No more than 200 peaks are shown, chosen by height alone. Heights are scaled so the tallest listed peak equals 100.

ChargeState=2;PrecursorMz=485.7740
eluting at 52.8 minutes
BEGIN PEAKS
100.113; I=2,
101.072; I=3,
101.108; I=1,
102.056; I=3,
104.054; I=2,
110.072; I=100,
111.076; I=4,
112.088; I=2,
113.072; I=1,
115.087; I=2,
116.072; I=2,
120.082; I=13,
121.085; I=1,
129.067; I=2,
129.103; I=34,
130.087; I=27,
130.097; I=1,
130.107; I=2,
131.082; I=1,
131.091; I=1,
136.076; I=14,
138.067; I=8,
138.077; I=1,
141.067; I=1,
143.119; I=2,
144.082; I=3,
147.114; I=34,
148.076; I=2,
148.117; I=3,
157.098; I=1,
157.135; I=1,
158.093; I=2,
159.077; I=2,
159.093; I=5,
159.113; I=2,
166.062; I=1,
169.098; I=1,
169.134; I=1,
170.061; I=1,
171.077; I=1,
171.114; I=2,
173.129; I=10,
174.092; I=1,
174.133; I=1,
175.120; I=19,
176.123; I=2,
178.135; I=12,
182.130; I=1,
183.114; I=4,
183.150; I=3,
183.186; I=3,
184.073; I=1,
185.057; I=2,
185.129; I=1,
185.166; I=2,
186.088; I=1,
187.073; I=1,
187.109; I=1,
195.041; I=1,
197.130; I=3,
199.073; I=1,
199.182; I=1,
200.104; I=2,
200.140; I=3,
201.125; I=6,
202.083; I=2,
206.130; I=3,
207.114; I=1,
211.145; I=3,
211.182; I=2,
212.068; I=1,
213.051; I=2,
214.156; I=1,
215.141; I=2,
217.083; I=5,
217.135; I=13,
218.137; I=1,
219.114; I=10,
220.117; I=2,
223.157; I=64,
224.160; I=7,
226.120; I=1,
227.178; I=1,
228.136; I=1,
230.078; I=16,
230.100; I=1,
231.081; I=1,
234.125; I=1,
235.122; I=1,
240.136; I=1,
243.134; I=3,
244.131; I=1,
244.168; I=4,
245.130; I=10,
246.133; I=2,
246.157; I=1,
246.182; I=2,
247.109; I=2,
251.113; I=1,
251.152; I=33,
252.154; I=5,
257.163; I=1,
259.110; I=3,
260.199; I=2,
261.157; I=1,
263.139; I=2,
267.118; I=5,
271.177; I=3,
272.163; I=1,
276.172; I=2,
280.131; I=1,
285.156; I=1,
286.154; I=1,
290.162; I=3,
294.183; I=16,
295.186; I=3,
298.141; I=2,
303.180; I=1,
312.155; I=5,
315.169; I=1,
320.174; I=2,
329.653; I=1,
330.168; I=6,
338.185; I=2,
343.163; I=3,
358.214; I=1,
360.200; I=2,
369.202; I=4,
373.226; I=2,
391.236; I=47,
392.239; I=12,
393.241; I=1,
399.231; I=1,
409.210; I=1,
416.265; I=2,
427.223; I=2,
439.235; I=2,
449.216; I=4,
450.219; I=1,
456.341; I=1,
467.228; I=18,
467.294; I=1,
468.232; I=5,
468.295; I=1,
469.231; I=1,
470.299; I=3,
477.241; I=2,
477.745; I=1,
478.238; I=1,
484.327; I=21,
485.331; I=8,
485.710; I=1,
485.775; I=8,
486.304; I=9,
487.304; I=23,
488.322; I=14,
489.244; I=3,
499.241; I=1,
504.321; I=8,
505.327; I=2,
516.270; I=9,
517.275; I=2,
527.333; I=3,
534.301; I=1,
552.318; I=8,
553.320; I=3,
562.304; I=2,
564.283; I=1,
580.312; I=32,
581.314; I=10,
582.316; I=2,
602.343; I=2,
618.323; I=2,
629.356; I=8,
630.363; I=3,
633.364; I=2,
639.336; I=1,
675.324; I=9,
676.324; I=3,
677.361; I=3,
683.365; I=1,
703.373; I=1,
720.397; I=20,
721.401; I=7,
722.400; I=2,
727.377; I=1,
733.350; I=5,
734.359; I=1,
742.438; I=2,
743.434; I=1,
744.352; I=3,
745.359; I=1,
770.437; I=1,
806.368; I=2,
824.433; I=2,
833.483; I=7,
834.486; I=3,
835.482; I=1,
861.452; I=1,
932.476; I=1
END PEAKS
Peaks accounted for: K immonium (101.108); E immonium (102.056); H immonium (110.072); H immonium M+1 (111.076); F immonium (120.082); F immonium M+1 (121.085); y1-H2O (129.103); y1-NH3 (130.087); y1-H2O M+1 (130.107); y1 (147.114); y1 M+1 (148.117); int(IS-CO) (173.129); int(IS-CO) M+1 (174.133); int(IS-H2O) (183.114); int(LP-CO) (183.150); int(SE-H2O) (199.073); int(IS) (201.125); int(LP) (211.145); int(EL-CO) (215.141); int(SE) (217.083); int(PF-CO) (217.135); int(PF-CO) M+1 (218.137); a2 (223.157); a2 M+1 (224.160); int(EL) (243.134); int(PF) (245.130); int(PF) M+1 (246.133); b2 (251.152); b2 M+1 (252.154); y2-H2O (276.172); y2 (294.183); y2 M+1 (295.186); int(ISE-H2O) (312.155); b3-H2O (320.174); int(ISE) (330.168); b3 (338.185); int(LPF) (358.214); y3-H2O (373.226); y3 (391.236); y3 M+1 (392.239); y3 M+2 (393.241); int(SELP) (427.223); a4 (439.235); b4-H2O (449.216); b4-H2O M+1 (450.219); b4 (467.228); b4 M+1 (468.232); b4 M+2 (469.231); precursor++ (485.775); y4 (504.321); y4 M+1 (505.327); a5 (552.318); a5 M+1 (553.320); b5-H2O (562.304); b5 (580.312); b5 M+1 (581.314); b5 M+2 (582.316); y5 (633.364); b6 (677.361); y6-NH3 (703.373); y6 (720.397); y6 M+1 (721.401); y6 M+2 (722.400); b7 (824.433); y7 (833.483); y7 M+1 (834.486); y7 M+2 (835.482)
Putative IDs:
* HISELPFK (confident, 99%)
PTMs: none
Matched intensity: 63%
Bond coverage: 7 of 7
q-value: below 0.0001
Source protein: Mitochondrial import inner membrane translocase subunit TIM22 (TIM22, A0A1D8PI78)
Residues: 78-85
Neutral mass: 969.533 Da
Order not shown by the fragments: none

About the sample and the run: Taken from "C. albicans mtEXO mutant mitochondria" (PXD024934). The sample derives from Candida albicans. Sample details: material: isolated mitochondria; extract: FASP trypsin digest. The peptides result from digestion with trypsin. The fragmentation method was HCD, and the measurements were made on LTQ Orbitrap Elite.